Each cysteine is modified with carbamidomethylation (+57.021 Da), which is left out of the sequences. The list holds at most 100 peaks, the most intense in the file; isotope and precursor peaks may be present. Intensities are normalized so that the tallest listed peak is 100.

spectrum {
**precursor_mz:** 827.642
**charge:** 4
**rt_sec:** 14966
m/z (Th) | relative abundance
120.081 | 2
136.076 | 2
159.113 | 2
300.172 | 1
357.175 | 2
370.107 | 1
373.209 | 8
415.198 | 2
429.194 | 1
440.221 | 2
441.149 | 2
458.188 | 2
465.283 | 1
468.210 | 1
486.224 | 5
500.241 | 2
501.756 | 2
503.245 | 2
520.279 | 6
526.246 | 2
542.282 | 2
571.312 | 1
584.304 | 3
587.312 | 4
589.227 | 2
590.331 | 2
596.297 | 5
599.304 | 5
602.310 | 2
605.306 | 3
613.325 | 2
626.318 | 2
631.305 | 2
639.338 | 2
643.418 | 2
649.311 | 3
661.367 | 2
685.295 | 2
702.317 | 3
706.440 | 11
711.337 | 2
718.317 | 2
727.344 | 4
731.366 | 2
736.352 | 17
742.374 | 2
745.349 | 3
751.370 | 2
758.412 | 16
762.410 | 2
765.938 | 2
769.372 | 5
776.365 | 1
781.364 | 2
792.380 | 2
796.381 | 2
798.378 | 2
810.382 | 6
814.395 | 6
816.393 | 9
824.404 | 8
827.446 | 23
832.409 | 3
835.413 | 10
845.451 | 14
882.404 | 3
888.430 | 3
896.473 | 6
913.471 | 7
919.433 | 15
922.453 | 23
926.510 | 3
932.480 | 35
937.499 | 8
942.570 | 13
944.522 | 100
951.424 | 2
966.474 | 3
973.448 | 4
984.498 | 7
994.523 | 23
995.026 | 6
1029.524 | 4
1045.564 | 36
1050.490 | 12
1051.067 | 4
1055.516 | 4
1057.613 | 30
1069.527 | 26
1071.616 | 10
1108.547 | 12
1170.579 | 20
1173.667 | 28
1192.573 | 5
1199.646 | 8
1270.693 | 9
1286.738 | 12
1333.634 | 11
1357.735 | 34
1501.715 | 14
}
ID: SVTSQVETVAAEASEETSPAYTFSVSEFPEK
Assignment confidence: 90%
Chemical formula: C144H219N33O56
Intensity explained: 24%
Bonds covered: 14 of 30
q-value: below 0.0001
Organism: Toxoplasma gondii
Neutral mass: 3306.539 Da
Ion assignments: 373.21 -> y_3, 520.28 -> y_4, 649.31 -> y_5, 736.35 -> y_6, 835.41 -> y_7, 922.45 -> y_8, 1069.53 -> y_9, 1170.58 -> y_10, 1333.63 -> y_11, 1501.72 -> y_13, 751.37 -> y_13^2, 503.25 -> b_5, 602.31 -> b_6, 731.37 -> b_7, 832.41 -> b_8, 631.31 -> y_5-H2O, 742.37 -> y_13-H2O^2, 357.18 -> b_4-H2O, 486.22 -> b_5-NH3, 584.30 -> b_6-H2O, 814.40 -> b_8-H2O, 913.47 -> b_9-H2O, 984.50 -> b_10-H2O, 1055.52 -> b_11-H2O, 159.11 -> a_2, 120.08 -> imm F, 136.08 -> imm Y

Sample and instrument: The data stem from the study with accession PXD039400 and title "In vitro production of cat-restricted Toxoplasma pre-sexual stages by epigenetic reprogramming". Species listed for the study: Homo sapiens and Toxoplasma gondii RH. Peptides were generated by digestion with trypsin. Acquisition instrument: Q Exactive HF.